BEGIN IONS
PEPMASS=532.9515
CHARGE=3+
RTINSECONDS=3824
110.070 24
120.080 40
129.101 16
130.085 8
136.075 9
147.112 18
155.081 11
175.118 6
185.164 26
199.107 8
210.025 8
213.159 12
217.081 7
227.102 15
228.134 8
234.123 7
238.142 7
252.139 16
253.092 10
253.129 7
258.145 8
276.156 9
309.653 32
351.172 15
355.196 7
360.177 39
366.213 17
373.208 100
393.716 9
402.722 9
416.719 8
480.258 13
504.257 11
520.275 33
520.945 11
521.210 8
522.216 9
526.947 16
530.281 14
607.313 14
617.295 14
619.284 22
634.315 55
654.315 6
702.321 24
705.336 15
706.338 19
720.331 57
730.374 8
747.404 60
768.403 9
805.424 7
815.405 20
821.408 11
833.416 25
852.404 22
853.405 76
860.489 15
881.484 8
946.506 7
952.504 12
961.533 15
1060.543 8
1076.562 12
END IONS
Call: QAAIHDTILNFPEK
Confidence: 99%
Competing matches: n/a
Modified residues: none; Formula: C72H113N19O22; Calculated monoisotopic mass: 1595.8308 Da; Explained intensity: 67%; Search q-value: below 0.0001; Source protein: ABC transporter B member 25 (KIW84_021583, A0A9D4Y885); Taxon: Pisum sativum; Neutral mass: 1595.833 Da; Order taken from the database: Q1-I4
Marked peaks: 147.112: y1, 276.156: y2, 373.208: y3, 520.275: y4, 634.315: y5, 747.404: y6, 860.489: y7, 961.533: y8, 1076.562: y9, 607.313: y10++, 129.101: y1-H2O, 130.085: y1-NH3, 258.145: y2-H2O, 355.196: y3-H2O, 617.295: y5-NH3, 730.374: y6-NH3, 253.129: b3-H2O, 366.213: b4-H2O, 504.257: b5-NH3, 252.139: b5-H2O++, 619.284: b6-NH3, 309.653: b6-H2O++, 720.331: b7-NH3, 360.177: b7-H2O++, 833.416: b8-NH3, 416.719: b8-H2O++, 946.506: b9-NH3, 1060.543: b10-NH3, 530.281: b10-H2O++, 526.947: parent-H2O+++, 199.107: internal PE-CO, 217.081: internal DT, 227.102: internal PE, 228.134: internal LN, 253.092: internal HD, 110.070: imm. H, 120.080: imm. F

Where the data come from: The sample is from Lathyrus oleraceus. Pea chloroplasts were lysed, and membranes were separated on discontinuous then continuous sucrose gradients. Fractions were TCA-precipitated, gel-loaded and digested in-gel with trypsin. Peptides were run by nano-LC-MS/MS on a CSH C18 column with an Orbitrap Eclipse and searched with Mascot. Sample conditions: material: chloroplast membrane fraction; extract: sucrose gradient membrane fraction, in-gel tryptic digest. Protease used: trypsin. The peptides were measured on Orbitrap Eclipse.